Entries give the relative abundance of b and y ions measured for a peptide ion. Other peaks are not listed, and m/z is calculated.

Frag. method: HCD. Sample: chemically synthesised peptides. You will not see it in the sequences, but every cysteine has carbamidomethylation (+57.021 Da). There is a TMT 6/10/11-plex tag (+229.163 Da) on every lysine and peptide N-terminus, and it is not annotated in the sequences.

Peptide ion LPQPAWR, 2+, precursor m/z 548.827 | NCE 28
343.254 100.00 b1
754.399 93.02 y6
568.366 32.01 b3
175.119 30.00 y1
736.456 22.00 b5
529.288 11.00 y4
922.535 9.00 b6
361.198 3.00 y2
377.703 3.00 y6^2
440.307 2.00 b2
657.347 2.00 y5

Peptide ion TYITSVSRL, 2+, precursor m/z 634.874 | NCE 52
494.281 100.00 b2
331.218 77.00 b1
607.365 34.01 b3
708.413 18.99 b4
662.383 9.00 y6
288.203 8.00 y2
375.235 7.00 y3
795.445 7.00 b5
132.102 4.00 y1
561.336 4.00 y5
474.303 2.00 y4
938.531 1.00 y8

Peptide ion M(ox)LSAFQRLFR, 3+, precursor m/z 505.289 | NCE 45
175.119 100.00 y1
469.272 38.99 y7^2
435.271 37.99 y3
322.187 26.00 y2
512.788 21.00 y8^2
377.206 18.99 b1
569.330 17.00 y9^2
648.359 16.00 b4
540.297 14.00 b7^2
577.322 10.00 b3
433.753 6.00 y6^2
490.290 6.00 b2
296.190 4.00 y4^2
360.219 4.00 y5^2
596.839 4.00 b8^2
937.537 4.00 y7
1024.569 4.00 y8
719.431 2.00 y5
866.500 2.00 y6
670.373 1.00 b9^2

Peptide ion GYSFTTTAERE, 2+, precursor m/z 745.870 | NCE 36
304.162 100.00 y2
672.343 87.99 b10^2
684.355 70.02 b4
287.192 68.02 b1
450.255 62.01 b2
785.403 58.01 b5
537.287 48.00 b3
987.498 38.99 b7
1041.485 37.99 y9
807.384 34.01 y7
886.451 34.01 b6
1187.578 33.01 b9
1204.548 33.01 y10
1058.536 26.00 b8
706.337 22.00 y6
504.241 20.00 y4
605.289 20.00 y5
954.453 18.99 y8
148.060 18.01 y1
433.204 14.00 y3

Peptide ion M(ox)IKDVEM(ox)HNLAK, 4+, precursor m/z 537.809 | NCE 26
530.279 100.00 b9^3
447.313 71.44 y2
560.397 47.61 y3
567.974 47.61 b10^3
595.846 33.33 b6^2
674.440 23.80 y4
376.276 19.04 y1
479.771 19.04 y6^2
492.265 19.04 b8^3
669.364 19.04 b7^2
481.791 14.28 b4^2
406.253 9.52 y5^2
591.653 9.52 b11^3
593.826 9.52 y8^2
737.894 9.52 b8^2

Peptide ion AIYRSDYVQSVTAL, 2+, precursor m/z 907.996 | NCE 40
663.356 100.00 b9^2
706.872 60.58 b10^2
549.793 43.93 b7^2
935.515 40.90 b6
301.207 34.84 b1
414.291 34.84 b2
599.327 28.77 b8^2
577.355 19.69 b3
203.139 18.18 y2
132.102 16.66 y1
1098.578 13.64 b7
1197.646 12.12 b8
756.406 10.60 b11^2
1082.536 9.09 y10
1412.737 9.09 b10
1325.705 7.57 b9
806.930 4.54 b12^2
820.488 4.54 b5
304.187 3.03 y3
717.414 3.03 y7
1238.638 1.52 y11
1401.701 1.52 y12

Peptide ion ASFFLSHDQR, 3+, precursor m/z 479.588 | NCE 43
303.178 100.00 y2
535.308 83.98 b3
388.239 75.00 b2
682.376 32.01 b4
642.295 27.00 y5
301.207 21.00 b1
175.119 18.99 y1
418.204 13.00 y3
278.135 12.00 y4^2
555.263 10.00 y4
755.379 8.00 y6
321.651 4.00 y5^2
795.460 4.00 b5

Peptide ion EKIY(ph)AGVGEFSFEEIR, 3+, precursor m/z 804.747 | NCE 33
288.203 100.00 y2
650.359 93.02 b7^2
743.391 87.99 b9^2
175.119 73.00 y1
536.796 71.00 b4^2
1113.521 62.01 y9
600.825 56.01 b6^2
572.314 49.00 b5^2
1063.018 48.00 b14^2
358.739 38.99 b2^2
415.281 37.01 b3^2
816.926 35.01 b10^2
678.870 34.01 b8^2
927.457 34.01 y7
417.246 29.00 y3
780.389 29.00 y6
1119.560 26.00 b15^2
998.497 23.00 b13^2
359.213 21.00 b1
1027.514 14.00 y15^2
546.288 13.00 y4
1056.500 13.00 y8
1269.611 13.00 y11
1340.648 12.00 y12
860.442 10.00 b11^2
693.357 9.00 y5
1583.678 7.00 y13
933.976 6.00 b12^2

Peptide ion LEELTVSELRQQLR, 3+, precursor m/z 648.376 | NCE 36
407.256 100.00 y6^2
175.119 70.02 y1
601.339 41.99 b3
714.424 29.00 b4
815.471 27.00 b5
472.297 18.99 b2
544.320 18.99 y4
885.004 18.99 b13^2
828.462 18.01 b12^2
343.254 16.00 b1
800.936 15.00 y13^2
671.894 13.00 y11^2
736.415 11.00 y12^2
1130.614 8.00 b8
288.203 7.00 y2
416.262 7.00 y3
700.421 7.00 y5
914.540 6.00 b6
615.352 5.00 y10^2
515.294 4.00 y8^2
564.828 4.00 y9^2
1001.572 4.00 b7
350.714 3.00 y5^2
471.778 3.00 y7^2
764.433 3.00 b11^2
813.505 2.00 y6
1029.580 1.00 y8
1243.698 1.00 b9

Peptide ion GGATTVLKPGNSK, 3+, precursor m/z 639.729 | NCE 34
593.882 100.00 b8^2
731.425 74.02 y5
544.845 11.00 y6^2
716.414 10.00 b6
601.387 9.00 y7^2
617.346 8.00 b5
829.498 8.00 b7
376.276 5.00 y1
727.940 5.00 b11^2
415.250 4.00 b3
463.308 4.00 y2
650.921 4.00 y8^2
287.192 3.00 b1
366.216 3.00 y5^2
516.298 3.00 b4
577.351 3.00 y3
670.919 3.00 b10^2
701.445 3.00 y9^2
751.969 3.00 y10^2
815.998 3.00 y12^2
1088.683 3.00 y6
1186.756 3.00 b8
344.213 2.00 b2
771.456 2.00 b12^2
642.408 1.00 b9^2
1201.767 1.00 y7

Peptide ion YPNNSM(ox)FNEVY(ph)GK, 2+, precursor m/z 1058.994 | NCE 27
393.234 100.00 b1
1018.481 52.00 y6
862.881 32.01 y12^2
433.297 17.00 y2
676.327 14.00 y3
1724.755 13.00 y12
775.395 12.00 y4
376.276 10.00 y1
718.372 9.00 b4
604.329 7.00 b3
952.440 6.00 b6
1165.549 6.00 y7
805.404 5.00 b5
1399.617 5.00 y9
1099.508 4.00 b7
1342.594 4.00 b9
1213.551 3.00 b8
1441.662 3.00 b10
490.286 2.00 b2
904.438 2.00 y5
1312.585 2.00 y8

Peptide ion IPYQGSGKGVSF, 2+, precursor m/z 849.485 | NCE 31
1355.716 100.00 y11
343.254 60.01 b1
967.541 18.01 y8
678.361 16.00 y11^2
723.429 12.00 b10^2
766.945 8.00 b11^2
1095.600 8.00 y9
731.429 5.00 b4
823.488 5.00 y6
910.520 5.00 y7
1258.663 5.00 y10
645.385 4.00 b8^2
673.895 4.00 b9^2
766.466 4.00 y5
548.303 2.00 y9^2
603.370 2.00 b3
788.450 2.00 b5
253.118 1.00 y2
440.307 1.00 b2
1289.762 1.00 b8

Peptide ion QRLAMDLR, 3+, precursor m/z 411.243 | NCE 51
175.119 100.00 y1
288.203 89.01 y2
358.229 38.99 b1
257.669 25.00 b2^2
314.211 5.00 b3^2
349.729 5.00 b4^2
403.230 3.00 y3
514.330 3.00 b2
605.308 3.00 y5
534.270 2.00 y4

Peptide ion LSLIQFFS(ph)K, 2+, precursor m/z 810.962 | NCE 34
543.370 100.00 b3
343.254 93.02 b1
656.454 91.99 b4
784.513 72.02 b5
430.286 71.00 b2
376.276 66.02 y1
931.581 37.01 b6
1078.650 16.00 b7
543.274 10.00 y2
837.411 4.00 y4
1278.670 4.00 y8